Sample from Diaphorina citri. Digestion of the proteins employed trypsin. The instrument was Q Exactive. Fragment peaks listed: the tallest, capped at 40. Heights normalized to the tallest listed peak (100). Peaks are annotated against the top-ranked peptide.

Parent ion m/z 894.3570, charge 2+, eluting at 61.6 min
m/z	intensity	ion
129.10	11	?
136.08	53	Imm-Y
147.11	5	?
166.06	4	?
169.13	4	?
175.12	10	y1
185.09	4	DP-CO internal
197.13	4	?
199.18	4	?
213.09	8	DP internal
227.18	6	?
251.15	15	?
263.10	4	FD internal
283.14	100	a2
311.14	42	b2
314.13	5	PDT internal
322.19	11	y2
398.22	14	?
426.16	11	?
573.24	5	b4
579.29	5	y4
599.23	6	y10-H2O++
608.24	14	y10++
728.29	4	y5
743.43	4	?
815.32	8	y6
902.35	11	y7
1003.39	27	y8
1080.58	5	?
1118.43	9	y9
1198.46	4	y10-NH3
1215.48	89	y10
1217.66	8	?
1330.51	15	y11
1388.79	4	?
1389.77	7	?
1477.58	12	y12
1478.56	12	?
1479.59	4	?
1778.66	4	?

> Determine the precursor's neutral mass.
Neutral mass: 1786.699 Da; formula: (m/z − 1.00728) × 2.

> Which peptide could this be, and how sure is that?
{"FYFDPDTSSC(mmts)QEFR": "99%"}

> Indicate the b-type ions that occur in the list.
b2 and b4.

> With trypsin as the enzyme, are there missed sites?
It has none.

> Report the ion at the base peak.
Ion a2 is the peak at m/z 283.14: the first 2 residues (FY), charge 1+, minus CO.

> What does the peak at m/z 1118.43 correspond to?
At m/z 1118.43 the ion is y9, which denotes the last 9 residues (DTSSCQEFR), charge 1+.